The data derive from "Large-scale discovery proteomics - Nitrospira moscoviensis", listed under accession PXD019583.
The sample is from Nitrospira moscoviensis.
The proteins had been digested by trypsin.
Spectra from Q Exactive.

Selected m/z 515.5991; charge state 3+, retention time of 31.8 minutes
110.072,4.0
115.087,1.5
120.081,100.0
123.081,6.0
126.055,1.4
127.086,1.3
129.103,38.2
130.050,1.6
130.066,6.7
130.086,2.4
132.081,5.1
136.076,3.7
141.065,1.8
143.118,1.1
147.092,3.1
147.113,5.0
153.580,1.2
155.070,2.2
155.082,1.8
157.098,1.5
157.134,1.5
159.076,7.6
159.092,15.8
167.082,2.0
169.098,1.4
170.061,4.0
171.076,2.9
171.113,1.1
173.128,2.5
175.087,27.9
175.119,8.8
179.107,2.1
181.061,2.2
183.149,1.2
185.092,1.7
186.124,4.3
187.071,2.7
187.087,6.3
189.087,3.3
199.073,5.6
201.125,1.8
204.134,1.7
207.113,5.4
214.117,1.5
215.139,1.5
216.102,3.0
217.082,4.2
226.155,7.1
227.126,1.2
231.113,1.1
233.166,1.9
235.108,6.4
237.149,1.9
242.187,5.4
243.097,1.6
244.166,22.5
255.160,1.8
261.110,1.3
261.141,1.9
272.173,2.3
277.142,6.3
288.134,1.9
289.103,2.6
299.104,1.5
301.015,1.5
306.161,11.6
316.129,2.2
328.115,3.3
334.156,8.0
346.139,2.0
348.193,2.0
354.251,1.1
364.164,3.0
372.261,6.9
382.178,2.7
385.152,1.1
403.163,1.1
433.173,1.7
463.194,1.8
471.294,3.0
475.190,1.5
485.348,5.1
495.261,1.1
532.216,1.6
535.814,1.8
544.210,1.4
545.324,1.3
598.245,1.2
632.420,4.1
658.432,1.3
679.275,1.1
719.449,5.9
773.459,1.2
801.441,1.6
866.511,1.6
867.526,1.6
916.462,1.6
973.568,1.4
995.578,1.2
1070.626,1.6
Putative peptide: FWESEFSFLKPK [99%]
Mods: none
Formula: C77H105N15O19
Calculated mass: 1543.7711 Da
Error: +2.8 ppm
Explained intensity: 60%
From protein: Transcriptional regulator, MerR family (NITMOv2_4462, A0A0K2GIS1)
Location: 31-42
Protein's organism: Nitrospira moscoviensis
Order not shown by the fragments: F1-W2, S4-E5
Interpreted peaks:
| m/z | ion |
|---|---|
| 120.081 | immonium F |
| 129.103 | y1-H2O |
| 130.086 | y1-NH3 |
| 147.113 | y1 |
| 159.092 | immonium W |
| 189.087 | internal ES-CO |
| 199.073 | internal ES-H2O |
| 207.113 | internal FS-CO |
| 217.082 | internal ES |
| 226.155 | y2-H2O |
| 235.108 | internal FS |
| 242.187 | internal LK |
| 244.166 | y2 |
| 288.134 | internal WE-CO |
| 306.161 | a2 |
| 316.129 | internal WE |
| 334.156 | b2 |
| 348.193 | internal SFL |
| 354.251 | y3-H2O |
| 364.164 | internal FSF-H2O |
| 372.261 | y3 |
| 382.178 | internal FSF |
| 385.152 | internal WES-H2O |
| 403.163 | internal WES |
| 463.194 | b3 |
| 485.348 | y4 |
| 495.261 | internal FSFL |
| 532.216 | b4-H2O |
| 632.420 | y5 |
| 679.275 | b5 |
| 719.449 | y6 |
| 866.511 | y7 |